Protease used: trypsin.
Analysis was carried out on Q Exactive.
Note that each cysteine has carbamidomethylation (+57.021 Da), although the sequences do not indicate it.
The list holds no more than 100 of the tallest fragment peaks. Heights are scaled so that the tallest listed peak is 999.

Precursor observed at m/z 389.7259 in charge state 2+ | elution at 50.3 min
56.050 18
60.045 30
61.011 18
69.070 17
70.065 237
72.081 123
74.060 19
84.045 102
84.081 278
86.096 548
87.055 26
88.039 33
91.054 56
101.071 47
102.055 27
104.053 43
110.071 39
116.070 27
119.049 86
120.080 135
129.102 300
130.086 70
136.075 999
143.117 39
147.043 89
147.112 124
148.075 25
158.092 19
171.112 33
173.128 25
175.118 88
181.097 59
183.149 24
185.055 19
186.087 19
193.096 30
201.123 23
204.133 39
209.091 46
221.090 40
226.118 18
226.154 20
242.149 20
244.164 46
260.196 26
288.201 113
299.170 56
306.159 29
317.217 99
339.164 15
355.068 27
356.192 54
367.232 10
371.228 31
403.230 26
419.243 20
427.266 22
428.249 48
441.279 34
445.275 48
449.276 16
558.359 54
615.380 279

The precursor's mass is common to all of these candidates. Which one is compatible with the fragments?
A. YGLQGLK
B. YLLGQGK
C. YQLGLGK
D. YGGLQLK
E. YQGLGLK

A
Matched b and y fragment ions: 7 for A, 3 for B, 5 for C, 5 for D and 5 for E.

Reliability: high
Annotation:
  147.112 y1
  260.196 y2
  317.217 y3
  445.275 y4
  558.359 y5
  615.380 y6
  221.090 b2
  129.102 y1-H2O
  130.086 y1-NH3
  427.266 y4-H2O
  428.249 y4-NH3
  193.096 a2
  143.117 int(GL-CO)
  158.092 int(QG-CO)
  171.112 int(GL)
  186.087 int(QG)
  242.149 int(LQ)
  299.170 int(GLQ)
  356.192 int(GLQG)
  84.045 imm. Q-NH3
  84.081 imm. K-NH3
  86.096 imm. L/I
  101.071 imm. Q
  136.075 imm. Y